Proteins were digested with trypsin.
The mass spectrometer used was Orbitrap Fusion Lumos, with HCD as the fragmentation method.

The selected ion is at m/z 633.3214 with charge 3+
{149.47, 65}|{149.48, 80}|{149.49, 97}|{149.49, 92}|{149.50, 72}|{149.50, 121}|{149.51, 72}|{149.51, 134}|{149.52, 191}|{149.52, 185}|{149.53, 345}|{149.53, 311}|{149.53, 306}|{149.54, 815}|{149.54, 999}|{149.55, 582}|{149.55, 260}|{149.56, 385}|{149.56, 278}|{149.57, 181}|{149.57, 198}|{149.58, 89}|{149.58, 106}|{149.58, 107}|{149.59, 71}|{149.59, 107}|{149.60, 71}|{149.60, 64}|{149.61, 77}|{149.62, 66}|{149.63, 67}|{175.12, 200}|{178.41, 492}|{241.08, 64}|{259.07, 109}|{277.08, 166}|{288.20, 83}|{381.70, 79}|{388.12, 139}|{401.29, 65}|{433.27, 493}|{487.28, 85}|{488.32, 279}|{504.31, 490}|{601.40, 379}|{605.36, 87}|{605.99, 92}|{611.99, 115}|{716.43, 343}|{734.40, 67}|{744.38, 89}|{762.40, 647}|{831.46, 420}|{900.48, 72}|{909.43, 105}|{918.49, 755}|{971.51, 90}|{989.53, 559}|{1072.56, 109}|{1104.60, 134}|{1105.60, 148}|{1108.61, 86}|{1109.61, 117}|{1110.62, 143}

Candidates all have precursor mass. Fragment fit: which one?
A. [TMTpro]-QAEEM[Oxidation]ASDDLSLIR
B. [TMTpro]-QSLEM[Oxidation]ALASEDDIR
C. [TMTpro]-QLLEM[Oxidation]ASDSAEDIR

A ([TMTpro]-QAEEM[Oxidation]ASDDLSLIR). Matching the b and y ions to the spectrum gives 13 for A, 3 for B and 3 for C.

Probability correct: 99%
Annotation: 175.12 (y1), 288.20 (y2), 401.29 (y3), 433.27 (b1), 487.28 (b2-NH3), 488.32 (y4), 504.31 (b2), 601.40 (y5), 605.36 (a3), 611.99 (prec-CH4SO 3+), 716.43 (y6), 734.40 (a4), 744.38 (b4-H2O), 762.40 (b4), 831.46 (y7), 900.48 (y8-H2O), 909.43 (b5), 918.49 (y8), 971.51 (y9-H2O), 989.53 (y9), 1072.56 (y10-CH4SO)